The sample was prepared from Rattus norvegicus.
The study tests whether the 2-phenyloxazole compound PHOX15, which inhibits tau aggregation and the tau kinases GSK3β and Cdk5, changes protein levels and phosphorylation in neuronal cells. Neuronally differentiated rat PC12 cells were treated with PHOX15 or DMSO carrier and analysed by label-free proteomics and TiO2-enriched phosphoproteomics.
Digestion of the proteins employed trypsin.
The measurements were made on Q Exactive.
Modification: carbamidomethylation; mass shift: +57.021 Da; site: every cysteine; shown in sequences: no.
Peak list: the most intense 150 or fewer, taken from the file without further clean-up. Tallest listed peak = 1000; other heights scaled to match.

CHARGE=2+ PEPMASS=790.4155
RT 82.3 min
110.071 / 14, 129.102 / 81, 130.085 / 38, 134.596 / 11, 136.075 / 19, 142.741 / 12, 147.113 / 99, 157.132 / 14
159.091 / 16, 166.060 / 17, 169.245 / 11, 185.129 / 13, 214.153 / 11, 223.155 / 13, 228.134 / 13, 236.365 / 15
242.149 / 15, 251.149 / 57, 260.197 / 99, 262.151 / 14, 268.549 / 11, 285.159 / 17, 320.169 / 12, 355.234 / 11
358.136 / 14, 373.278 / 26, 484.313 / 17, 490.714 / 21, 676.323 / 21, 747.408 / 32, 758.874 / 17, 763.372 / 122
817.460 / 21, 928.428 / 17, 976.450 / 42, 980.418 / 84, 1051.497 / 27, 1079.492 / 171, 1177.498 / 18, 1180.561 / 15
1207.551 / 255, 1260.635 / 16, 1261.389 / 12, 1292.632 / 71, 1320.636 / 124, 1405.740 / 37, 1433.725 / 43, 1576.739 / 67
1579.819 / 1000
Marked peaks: 147.113 -> y1 +K | 260.197 -> y2 +L | 373.278 -> y3 +I | 817.460 -> y7 | 320.169 -> b2 +YR | 763.372 -> b6 | 980.418 -> b8 +CG | 490.714 -> b8^2 | 1079.492 -> b9 +V | 1207.551 -> b10 +Q | 1320.636 -> b11 +I | 1433.725 -> b12 +L | 129.102 -> y1-H2O | 130.085 -> y1-NH3 | 484.313 -> y4-NH3 | 1051.497 -> a9 | 1292.632 -> a11 | 1579.819 -> prec | 355.234 -> int QIL | 136.075 -> imm(Y)
Proposed peptide: YRNTLDCGVQILK
Certainty: 0.99
Lower-ranked matches: none
Theoretical neutral mass: 1578.8188 Da; Error: -1.5 ppm; Intensity explained: 80%; Organism: Rattus norvegicus